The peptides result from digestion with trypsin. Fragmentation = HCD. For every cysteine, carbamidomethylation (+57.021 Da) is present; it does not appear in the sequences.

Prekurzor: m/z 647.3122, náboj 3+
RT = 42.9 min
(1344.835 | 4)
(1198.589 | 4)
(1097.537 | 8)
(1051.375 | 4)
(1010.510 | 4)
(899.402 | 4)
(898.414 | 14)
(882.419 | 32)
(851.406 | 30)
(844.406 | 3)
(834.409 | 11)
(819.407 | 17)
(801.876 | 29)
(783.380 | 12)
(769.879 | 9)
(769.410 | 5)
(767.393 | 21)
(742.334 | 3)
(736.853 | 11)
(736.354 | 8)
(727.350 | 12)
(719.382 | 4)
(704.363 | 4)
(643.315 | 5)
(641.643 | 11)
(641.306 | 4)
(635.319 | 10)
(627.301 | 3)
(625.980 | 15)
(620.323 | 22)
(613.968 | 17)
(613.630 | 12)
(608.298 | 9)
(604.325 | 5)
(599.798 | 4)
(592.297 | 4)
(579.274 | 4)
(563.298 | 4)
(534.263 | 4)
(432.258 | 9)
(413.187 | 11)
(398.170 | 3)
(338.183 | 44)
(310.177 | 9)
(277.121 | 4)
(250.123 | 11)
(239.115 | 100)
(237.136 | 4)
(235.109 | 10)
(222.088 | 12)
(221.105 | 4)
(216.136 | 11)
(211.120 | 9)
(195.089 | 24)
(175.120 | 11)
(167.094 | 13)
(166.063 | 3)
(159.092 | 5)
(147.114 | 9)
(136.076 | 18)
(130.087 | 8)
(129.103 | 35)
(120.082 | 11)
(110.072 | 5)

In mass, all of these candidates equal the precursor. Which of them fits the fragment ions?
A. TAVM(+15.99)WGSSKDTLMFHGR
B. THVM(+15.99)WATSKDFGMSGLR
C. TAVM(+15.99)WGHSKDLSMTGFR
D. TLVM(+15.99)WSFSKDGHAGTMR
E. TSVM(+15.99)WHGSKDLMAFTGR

Answer: B
In terms of matched b and y ions, the counts are 1 for A, 16 for B, 1 for C, 1 for D and 2 for E.

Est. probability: 95%
Explained peaks: 110.072 immonium H, 120.082 immonium F, 159.092 immonium W, 175.120 y1, 211.120 a2, 216.136 SK internal, 221.105 b2-H2O, 237.136 HV internal, 239.115 b2, 338.183 b3, 413.187 b7-H2O²⁺, 432.258 y4, 563.298 y5, 599.798 y11²⁺, 613.630 y16³⁺, 613.968 y16³⁺ 13C, 620.323 y6, 625.980 precursor-CH4SO³⁺, 635.319 y12²⁺, 641.306 precursor-H2O³⁺, 641.643 precursor-NH3³⁺, 742.334 b6, 767.393 y7, 769.879 y14-CH4SO²⁺, 801.876 y14²⁺, 819.407 y15-CH4SO²⁺, 851.406 y15²⁺, 882.419 y8, 1010.510 y9, 1097.537 y10, 1198.589 y11